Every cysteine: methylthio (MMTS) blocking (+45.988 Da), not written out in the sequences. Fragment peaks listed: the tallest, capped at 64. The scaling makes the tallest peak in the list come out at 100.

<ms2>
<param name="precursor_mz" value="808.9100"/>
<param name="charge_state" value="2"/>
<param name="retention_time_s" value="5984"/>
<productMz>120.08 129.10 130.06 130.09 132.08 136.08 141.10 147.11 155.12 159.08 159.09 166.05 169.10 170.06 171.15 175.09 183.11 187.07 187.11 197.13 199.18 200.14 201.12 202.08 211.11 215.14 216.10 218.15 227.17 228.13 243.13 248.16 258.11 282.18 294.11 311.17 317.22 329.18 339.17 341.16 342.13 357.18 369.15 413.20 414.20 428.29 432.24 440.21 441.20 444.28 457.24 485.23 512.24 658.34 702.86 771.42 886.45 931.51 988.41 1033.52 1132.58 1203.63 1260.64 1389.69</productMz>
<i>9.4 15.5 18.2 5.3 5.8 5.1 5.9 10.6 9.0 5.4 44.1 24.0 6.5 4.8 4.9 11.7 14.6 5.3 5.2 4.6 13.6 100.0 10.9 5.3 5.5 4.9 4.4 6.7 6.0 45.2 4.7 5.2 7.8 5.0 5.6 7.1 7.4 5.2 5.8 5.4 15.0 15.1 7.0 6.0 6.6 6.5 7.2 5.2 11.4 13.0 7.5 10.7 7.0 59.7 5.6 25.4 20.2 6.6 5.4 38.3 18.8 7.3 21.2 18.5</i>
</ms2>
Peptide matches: {"NIEGAVFDLPEDVAK": "near certain"}
PTMs: none | Elemental formula: C72H113N17O25 | Precursor error: -2.4 ppm | Explained intensity: 66% | Backbone bonds with an ion: 12 of 14 | Measured neutral mass: 1615.805 Da | Order not fixed by the main ion series: N1-I2, P10-E11
Matched peaks: {"120.08": "immonium F", "129.10": "y1-H2O", "130.09": "y1-NH3", "147.11": "y1", "159.08": "internal-EG-CO", "187.07": "internal-EG", "200.14": "a2", "201.12": "y2-NH3", "211.11": "b2-NH3", "215.14": "internal-IE-CO", "218.15": "y2", "228.13": "b2", "243.13": "internal-IE", "258.11": "internal-EGA", "317.22": "y3", "329.18": "a3", "339.17": "b3-H2O", "342.13": "internal-PED", "357.18": "b3", "414.20": "b4", "432.24": "y4", "441.20": "internal-PEDV", "457.24": "a5", "485.23": "b5", "512.24": "internal-PEDVA", "658.34": "y6", "771.42": "y7", "886.45": "y8", "1033.52": "y9", "1132.58": "y10", "1203.63": "y11", "1260.64": "y12", "1389.69": "y13"}

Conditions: Sample species: Marchantia polymorpha. The digesting enzyme was trypsin. For these measurements the instrument was Orbitrap Exploris 480 and fragmentation was done by HCD.